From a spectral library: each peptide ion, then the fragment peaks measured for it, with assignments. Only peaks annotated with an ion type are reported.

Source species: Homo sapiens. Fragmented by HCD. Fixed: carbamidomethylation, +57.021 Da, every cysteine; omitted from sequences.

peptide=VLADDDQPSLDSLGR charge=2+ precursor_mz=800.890
    mz: 844.448 rel: 100 ion: y(8)
    mz: 185.165 rel: 28 ion: a(2)
    mz: 213.159 rel: 27 ion: b(2)
    mz: 1388.625 rel: 26 ion: y(13)
    mz: 1317.594 rel: 15 ion: y(12)
    mz: 432.256 rel: 14 ion: y(4)
    mz: 1087.537 rel: 12 ion: y(10)
    mz: 972.511 rel: 11 ion: y(9)
    mz: 547.280 rel: 9 ion: y(5)
    mz: 232.139 rel: 9 ion: y(2)
    mz: 417.123 rel: 9 ion: internal ADDD
    mz: 1202.559 rel: 9 ion: y(11)
    mz: 955.478 rel: 8 ion: y(9)-NH3
    mz: 284.195 rel: 7 ion: b(3)
    mz: 629.275 rel: 7 ion: b(6)
    mz: 757.334 rel: 6 ion: b(7)
    mz: 747.393 rel: 6 ion: y(7)
    mz: 175.119 rel: 3 ion: y(1)
    mz: 185.092 rel: 3 ion: internal PS
    mz: 244.092 rel: 3 ion: internal DQ
    mz: 611.257 rel: 3 ion: b(6)-H2O
    mz: 157.096 rel: 3 ion: internal PS-CO
    mz: 826.432 rel: 3 ion: y(8)-H2O
    mz: 751.351 rel: 2 ion: y(14)++
    mz: 399.224 rel: 2 ion: b(4)
    mz: 302.095 rel: 2 ion: internal ADD
Posterior probability: 99%

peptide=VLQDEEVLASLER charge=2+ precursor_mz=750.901
    mz: 688.399 rel: 100 ion: y(6)
    mz: 1160.579 rel: 87 ion: y(10)
    mz: 575.315 rel: 74 ion: y(5)
    mz: 185.165 rel: 56 ion: a(2)
    mz: 916.510 rel: 55 ion: y(8)
    mz: 787.466 rel: 55 ion: y(7)
    mz: 504.278 rel: 52 ion: y(4)
    mz: 635.817 rel: 49 ion: y(11)-H2O++
    mz: 1045.551 rel: 42 ion: y(9)
    mz: 1288.640 rel: 39 ion: y(11)
    mz: 213.160 rel: 27 ion: b(2)
    mz: 244.093 rel: 22 ion: internal QD
    mz: 1271.614 rel: 19 ion: y(11)-NH3
    mz: 175.119 rel: 19 ion: y(1)
    mz: 417.245 rel: 15 ion: y(3)
    mz: 341.220 rel: 13 ion: b(3)
    mz: 201.123 rel: 12 ion: internal SL
    mz: 242.149 rel: 11 ion: internal LQ
    mz: 473.186 rel: 10 ion: internal DEEV
    mz: 1270.617 rel: 10 ion: y(11)-H2O
    mz: 304.160 rel: 9 ion: y(2)
    mz: 714.331 rel: 9 ion: b(6)
    mz: 456.242 rel: 8 ion: b(4)
    mz: 644.820 rel: 8 ion: y(11)++
    mz: 357.174 rel: 8 ion: internal LQD
    mz: 356.107 rel: 7 ion: internal DEE-H2O
    mz: 813.392 rel: 7 ion: b(7)
    mz: 374.119 rel: 7 ion: internal DEE
    mz: 502.179 rel: 7 ion: internal QDEE
Posterior probability: 99%

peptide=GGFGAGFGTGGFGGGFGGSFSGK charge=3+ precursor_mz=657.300
    mz: 120.081 rel: 100 ion: imm. F
    mz: 639.310 rel: 50 ion: y(7)
    mz: 957.443 rel: 22 ion: y(11)
    mz: 177.103 rel: 13 ion: internal GF-CO
    mz: 291.167 rel: 13 ion: y(3)
    mz: 848.368 rel: 12 ion: b(11)-H2O
    mz: 582.289 rel: 11 ion: y(6)
    mz: 900.422 rel: 11 ion: y(10)
    mz: 205.098 rel: 10 ion: internal GF
    mz: 843.401 rel: 10 ion: y(9)
    mz: 262.119 rel: 9 ion: b(3)
    mz: 786.380 rel: 9 ion: y(8)
    mz: 204.134 rel: 7 ion: y(2)
    mz: 438.237 rel: 6 ion: y(4)
    mz: 866.379 rel: 6 ion: b(11)
    mz: 291.146 rel: 5 ion: a(4)
    mz: 525.268 rel: 5 ion: y(5)
    mz: 447.199 rel: 4 ion: b(6)
    mz: 129.103 rel: 4 ion: y(1)-H2O
    mz: 1166.505 rel: 4 ion: b(15)-H2O
    mz: 576.257 rel: 3 ion: b(7)-H2O
    mz: 419.205 rel: 3 ion: a(6)
    mz: 633.276 rel: 3 ion: b(8)-H2O
    mz: 115.051 rel: 3 ion: b(2)
    mz: 393.693 rel: 3 ion: y(8)++
    mz: 319.141 rel: 3 ion: b(4)
    mz: 147.113 rel: 3 ion: y(1)
    mz: 621.300 rel: 3 ion: y(7)-H2O
Posterior probability: 99%

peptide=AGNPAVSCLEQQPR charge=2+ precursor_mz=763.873
    mz: 1017.477 rel: 100 ion: y(8)
    mz: 1116.546 rel: 59 ion: y(9)
    mz: 169.097 rel: 26 ion: internal PA
    mz: 930.446 rel: 23 ion: y(7)
    mz: 1187.583 rel: 23 ion: y(10)
    mz: 394.172 rel: 23 ion: b(5)-NH3
    mz: 1284.635 rel: 19 ion: y(11)
    mz: 272.172 rel: 16 ion: y(2)
    mz: 770.415 rel: 15 ion: y(6)
    mz: 657.331 rel: 14 ion: y(5)
    mz: 243.109 rel: 14 ion: b(3)
    mz: 528.288 rel: 14 ion: y(4)
    mz: 642.822 rel: 12 ion: y(11)++
    mz: 268.165 rel: 11 ion: internal PAV
    mz: 411.198 rel: 11 ion: b(5)
    mz: 340.162 rel: 9 ion: b(4)
    mz: 493.240 rel: 9 ion: b(6)-NH3
    mz: 141.102 rel: 8 ion: internal PA-CO
    mz: 400.230 rel: 6 ion: y(3)
    mz: 175.119 rel: 6 ion: y(1)
    mz: 510.266 rel: 6 ion: b(6)
    mz: 212.103 rel: 6 ion: internal NP
    mz: 133.043 rel: 5 ion: imm. C(cam)
    mz: 383.203 rel: 5 ion: y(3)-NH3
    mz: 323.135 rel: 5 ion: b(4)-NH3
    mz: 255.145 rel: 5 ion: y(2)-NH3
    mz: 355.198 rel: 4 ion: internal PAVS
    mz: 999.456 rel: 4 ion: b(10)
Posterior probability: 99%